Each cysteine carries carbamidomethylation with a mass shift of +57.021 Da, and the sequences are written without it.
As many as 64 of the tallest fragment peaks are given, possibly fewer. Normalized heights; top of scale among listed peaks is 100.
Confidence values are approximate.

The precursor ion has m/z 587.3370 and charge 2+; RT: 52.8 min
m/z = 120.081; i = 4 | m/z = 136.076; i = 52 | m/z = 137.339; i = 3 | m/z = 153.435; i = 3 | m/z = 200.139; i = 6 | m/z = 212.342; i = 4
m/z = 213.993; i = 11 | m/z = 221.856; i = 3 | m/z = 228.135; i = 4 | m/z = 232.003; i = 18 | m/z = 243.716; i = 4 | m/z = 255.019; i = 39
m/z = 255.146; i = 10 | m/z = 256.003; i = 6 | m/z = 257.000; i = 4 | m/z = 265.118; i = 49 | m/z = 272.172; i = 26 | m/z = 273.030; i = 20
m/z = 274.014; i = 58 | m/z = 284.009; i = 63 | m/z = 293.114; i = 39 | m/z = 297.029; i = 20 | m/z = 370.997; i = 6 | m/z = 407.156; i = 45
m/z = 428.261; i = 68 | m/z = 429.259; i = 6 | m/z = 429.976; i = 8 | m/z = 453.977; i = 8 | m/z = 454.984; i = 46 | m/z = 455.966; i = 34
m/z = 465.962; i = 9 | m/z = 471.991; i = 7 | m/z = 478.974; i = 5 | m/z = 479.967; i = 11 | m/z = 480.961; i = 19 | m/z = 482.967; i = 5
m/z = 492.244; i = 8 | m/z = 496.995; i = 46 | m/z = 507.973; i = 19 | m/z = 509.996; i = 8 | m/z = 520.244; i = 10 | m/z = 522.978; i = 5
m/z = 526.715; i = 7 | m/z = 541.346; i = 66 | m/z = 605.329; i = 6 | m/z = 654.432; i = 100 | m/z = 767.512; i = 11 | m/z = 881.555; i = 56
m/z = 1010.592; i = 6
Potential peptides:
- YENILLGVPR | tentative, 50%
- YENLLLGVPR | tentative, 50%
These differ only by I and L, which have the same mass.
Fragment ions for the leading candidate: 272.172 [y2] | 428.261 [y4] | 541.346 [y5] | 654.432 [y6] | 767.512 [y7] | 881.555 [y8] | 1010.592 [y9] | 293.114 [b2] | 407.156 [b3] | 520.244 [b4] | 255.146 [y2-17] | 265.118 [a2] | 492.244 [a4] | 200.139 [internal-NI-28] | 228.135 [internal-NI] | 136.076 [imm Y]

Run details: The sample under study is from Homo sapiens. The peptide ions were fragmented by HCD.